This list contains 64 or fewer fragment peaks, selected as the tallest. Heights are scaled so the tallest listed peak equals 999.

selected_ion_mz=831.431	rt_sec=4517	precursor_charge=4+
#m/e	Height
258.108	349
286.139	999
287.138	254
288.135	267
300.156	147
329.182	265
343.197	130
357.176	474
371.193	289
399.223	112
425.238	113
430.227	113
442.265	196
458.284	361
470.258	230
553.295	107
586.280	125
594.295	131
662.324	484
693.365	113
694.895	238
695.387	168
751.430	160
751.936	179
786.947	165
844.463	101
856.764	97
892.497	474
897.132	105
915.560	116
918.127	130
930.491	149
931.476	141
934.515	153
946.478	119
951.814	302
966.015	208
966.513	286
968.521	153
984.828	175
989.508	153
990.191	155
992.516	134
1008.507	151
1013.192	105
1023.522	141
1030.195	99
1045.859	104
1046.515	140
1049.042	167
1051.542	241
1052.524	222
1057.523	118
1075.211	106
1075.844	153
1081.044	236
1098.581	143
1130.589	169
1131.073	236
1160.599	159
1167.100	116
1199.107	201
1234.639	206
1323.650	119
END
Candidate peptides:
* VADALTNAVAHVDDMPNALSALSDLH[+57.0215]AHKLR [0.10]
* VADALTNAVAHVDDMPNALSALSDLHAH[+57.0215]KLR [0.10]
* VADALTNAVAHVDDMPNALSALSDLHAHK[+57.0215]LR [0.10]
Positional isomers that this scan does not fully resolve.
Marked peaks for the first candidate:
258.108,ADA internal
286.139,b3
300.156,DAL internal
329.182,a4
343.197,ALSA internal
357.176,b4
371.193,ADAL internal
442.265,a5
470.258,b5
553.295,b6-H2O
918.127,y25+++
951.814,y26+++
966.015,y17++
966.513,y17++ isotope
989.508,y27+++
1013.192,y28+++
1023.522,y18++
1046.515,b11-NH3
1051.542,y29+++
1075.211,y30+++
1081.044,y19++
1130.589,y20++
1199.107,y21++
1234.639,y22++

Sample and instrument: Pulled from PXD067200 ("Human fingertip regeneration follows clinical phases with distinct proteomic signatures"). In terms of species, the sample is from Homo sapiens. Experimental condition: material: wound fluid; clinical group: fingertip amputation wound; treatment: silicone finger cap. Enzymatic digestion was performed using trypsin. Source instrument: Q Exactive HF.